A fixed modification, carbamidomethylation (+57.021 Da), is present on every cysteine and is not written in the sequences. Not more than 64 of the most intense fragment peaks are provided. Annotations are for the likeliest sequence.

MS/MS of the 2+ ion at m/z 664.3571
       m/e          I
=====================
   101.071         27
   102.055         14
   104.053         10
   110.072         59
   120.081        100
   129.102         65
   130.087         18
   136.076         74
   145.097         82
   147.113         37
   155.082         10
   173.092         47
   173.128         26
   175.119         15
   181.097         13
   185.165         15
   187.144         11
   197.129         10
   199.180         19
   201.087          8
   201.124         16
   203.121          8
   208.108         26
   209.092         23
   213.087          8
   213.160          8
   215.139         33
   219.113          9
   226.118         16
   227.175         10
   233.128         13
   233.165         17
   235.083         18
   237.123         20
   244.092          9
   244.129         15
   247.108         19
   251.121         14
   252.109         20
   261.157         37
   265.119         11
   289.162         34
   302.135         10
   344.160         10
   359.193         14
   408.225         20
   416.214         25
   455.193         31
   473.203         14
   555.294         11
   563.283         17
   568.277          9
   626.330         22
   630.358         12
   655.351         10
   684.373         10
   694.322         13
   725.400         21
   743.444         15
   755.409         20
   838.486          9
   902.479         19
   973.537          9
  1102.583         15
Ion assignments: 147.113 (y1 +K); 261.157 (y2 +N); 408.225 (y3 +F); 555.294 (y4 +F); 626.330 (y5 +A); 725.400 (y6 +V); 838.486 (y7 +L); 226.118 (b2 +QP); 129.102 (y1-H2O); 130.087 (y1-NH3); 244.129 (y2-NH3); 208.108 (b2-H2O); 209.092 (b2-NH3); 473.203 (b4-NH3); 684.373 (b6-H2O); 755.409 (b7-H2O); 902.479 (b8-H2O); 101.071 (a1); 655.351 (precursor-H2O(2+)); 120.081 (imm. F); 136.076 (imm. Y)
Likeliest peptide: QPYTLVAFFNK
Probability correct: 99%
Also possible: n/a
Precursor error: +1.8 ppm; Share of listed intensity explained: 43%; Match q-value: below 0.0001; Precursor neutral mass: 1326.700 Da; Residues the ladder does not order: Q1-P2, Y3-T4

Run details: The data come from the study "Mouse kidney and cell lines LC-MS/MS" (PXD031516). Organism(s): Mus musculus. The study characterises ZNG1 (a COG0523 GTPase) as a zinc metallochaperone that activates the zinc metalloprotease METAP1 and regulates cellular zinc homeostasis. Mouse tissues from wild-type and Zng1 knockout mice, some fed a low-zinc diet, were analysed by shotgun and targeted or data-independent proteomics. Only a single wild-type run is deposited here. The digestion used trypsin. Fragmentation technique: HCD.